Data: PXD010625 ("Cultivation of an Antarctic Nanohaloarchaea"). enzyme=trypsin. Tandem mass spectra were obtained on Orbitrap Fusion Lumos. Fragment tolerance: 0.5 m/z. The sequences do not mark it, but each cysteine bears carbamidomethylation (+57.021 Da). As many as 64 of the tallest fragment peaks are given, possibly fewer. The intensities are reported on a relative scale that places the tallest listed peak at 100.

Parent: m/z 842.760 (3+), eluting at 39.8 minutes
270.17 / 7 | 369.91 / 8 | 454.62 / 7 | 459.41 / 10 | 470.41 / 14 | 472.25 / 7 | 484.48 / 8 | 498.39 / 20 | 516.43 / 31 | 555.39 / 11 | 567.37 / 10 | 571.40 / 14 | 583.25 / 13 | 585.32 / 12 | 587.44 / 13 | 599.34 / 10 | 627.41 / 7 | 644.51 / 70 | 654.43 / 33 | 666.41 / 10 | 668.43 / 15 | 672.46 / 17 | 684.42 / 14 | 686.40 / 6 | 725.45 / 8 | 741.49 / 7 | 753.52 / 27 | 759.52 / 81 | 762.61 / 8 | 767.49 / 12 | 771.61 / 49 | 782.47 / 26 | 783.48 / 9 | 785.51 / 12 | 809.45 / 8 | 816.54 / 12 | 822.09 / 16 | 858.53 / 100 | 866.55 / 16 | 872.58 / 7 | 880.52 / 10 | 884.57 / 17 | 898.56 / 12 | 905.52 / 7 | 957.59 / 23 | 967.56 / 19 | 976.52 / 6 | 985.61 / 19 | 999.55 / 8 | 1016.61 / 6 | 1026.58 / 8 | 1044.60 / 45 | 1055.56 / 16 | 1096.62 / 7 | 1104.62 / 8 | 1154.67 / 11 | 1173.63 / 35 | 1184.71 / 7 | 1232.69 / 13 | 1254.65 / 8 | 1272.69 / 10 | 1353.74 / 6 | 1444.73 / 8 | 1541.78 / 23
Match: TVDGDLAVITPGDVESVVDGAGGINR
Probability: 0.99
Lower-ranked matches: none
Modifications: none; Formula: C106H176N30O41; Calculated mass: 2525.2609 Da; Matched intensity: 70%; Backbone bonds with an ion: 14 of 25; Precursor neutral mass: 2525.258 Da; Residues whose order the peaks leave open: T1-A7, V8-I9, G12-D13, G23-R26
Fragment assignments: 858.53 y9, 759.52 y8, 644.51 y7, 771.61 y16^2+, 1044.60 y11, 1173.63 y12, 654.43 b7-H2O, 516.43 y5, 753.52 b8-H2O, 1541.78 y16, 957.59 y10, 498.39 y5-H2O, 985.61 b10, 967.56 b10-H2O, 884.57 b9, 672.46 b7, 866.55 b9-H2O, 822.09 y17^2+, 668.43 b14-H2O^2+, 587.44 y6, 785.51 b16^2+, 1154.67 y24-H2O^2+, 459.41 y4, 1272.69 y13, 1254.65 b13, 762.61 y16-H2O^2+, 1444.73 y15, 1026.58 y11-H2O, 627.41 y7-NH3, 741.49 y8-H2O, 1353.74 b14